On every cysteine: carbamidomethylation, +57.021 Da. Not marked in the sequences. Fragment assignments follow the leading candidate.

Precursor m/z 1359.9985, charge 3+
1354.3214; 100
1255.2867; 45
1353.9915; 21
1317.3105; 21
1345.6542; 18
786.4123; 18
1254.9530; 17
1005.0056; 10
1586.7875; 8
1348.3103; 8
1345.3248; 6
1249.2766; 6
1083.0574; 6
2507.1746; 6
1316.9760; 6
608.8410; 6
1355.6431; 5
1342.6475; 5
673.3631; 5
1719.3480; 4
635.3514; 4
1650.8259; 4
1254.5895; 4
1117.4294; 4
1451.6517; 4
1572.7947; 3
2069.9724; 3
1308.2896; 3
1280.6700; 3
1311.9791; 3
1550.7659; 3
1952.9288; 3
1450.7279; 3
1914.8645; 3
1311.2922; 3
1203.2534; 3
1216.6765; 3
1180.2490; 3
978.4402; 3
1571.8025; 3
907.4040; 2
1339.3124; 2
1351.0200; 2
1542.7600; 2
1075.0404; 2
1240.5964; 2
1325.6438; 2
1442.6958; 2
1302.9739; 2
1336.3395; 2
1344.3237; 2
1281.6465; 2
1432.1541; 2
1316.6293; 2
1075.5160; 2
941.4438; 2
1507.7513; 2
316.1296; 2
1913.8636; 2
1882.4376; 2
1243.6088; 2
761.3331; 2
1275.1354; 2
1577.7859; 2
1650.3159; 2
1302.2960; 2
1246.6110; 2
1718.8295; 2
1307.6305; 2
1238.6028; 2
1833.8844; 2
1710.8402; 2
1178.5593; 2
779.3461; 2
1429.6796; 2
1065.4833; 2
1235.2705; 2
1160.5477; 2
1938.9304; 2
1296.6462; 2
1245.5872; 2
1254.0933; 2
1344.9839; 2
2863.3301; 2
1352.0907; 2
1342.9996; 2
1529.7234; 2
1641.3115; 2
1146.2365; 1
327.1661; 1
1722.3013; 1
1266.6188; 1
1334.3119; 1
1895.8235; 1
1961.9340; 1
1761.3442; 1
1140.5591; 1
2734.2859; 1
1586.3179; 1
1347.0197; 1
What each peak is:
  635.3514 y5
  1216.6765 y10
  608.8410 y10^2
  673.3631 y11^2
  1571.8025 y13
  786.4123 y13^2
  1005.0056 y17^2
  1083.0574 y18^2
  1246.6110 y21^2
  1275.1354 y22^2
  1325.6438 y23^2
  1450.7279 y25^2
  1550.7659 y27^2
  1650.3159 y29^2
  1718.8295 y30^2
  1254.9530 y33^3
  1316.9760 y34^3
  316.1296 b2
  779.3461 b6
  907.4040 b7
  978.4402 b8
  1065.4833 b9
  1178.5593 b10
  1529.7234 b13
  1913.8636 b17
  2069.9724 b18
  2507.1746 b22
  1254.0933 b22^2
  1722.3013 b30^2
  1266.6188 y22-17^2
  1577.7859 y28-17^2
  1641.3115 y29-18^2
  761.3331 b6-18
  1160.5477 b10-18
  1895.8235 b17-18
  1075.5160 b19-17^2
  1245.5872 b22-17^2
  1353.9915 precursor-18^3
  1354.3214 precursor-17^3
  327.1661 internal-PQT
  1254.5895 b22^2+i
  1255.2867 y33^3+i
  1317.3105 y34^3+i
  1572.7947 y13+i
  1650.8259 y29^2+i
  1914.8645 b17+i
Best hit: EWPQTHQASISYTGPTERPPNEPEETPVQRPSLYR
Estimated confidence: very likely, 90%
Close rivals: none close
Modifications: none
Theoretical neutral mass: 4076.9617 Da
Protein's organism: Homo sapiens
Precursor neutral mass: 4076.974 Da

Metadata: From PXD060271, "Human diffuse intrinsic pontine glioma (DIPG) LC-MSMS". The sample comes from Homo sapiens. The sample: material: cells; extract: anti-Flag immunoprecipitation. The enzyme used for digestion was trypsin. Note that the data were acquired on Q Exactive HF with HCD fragmentation.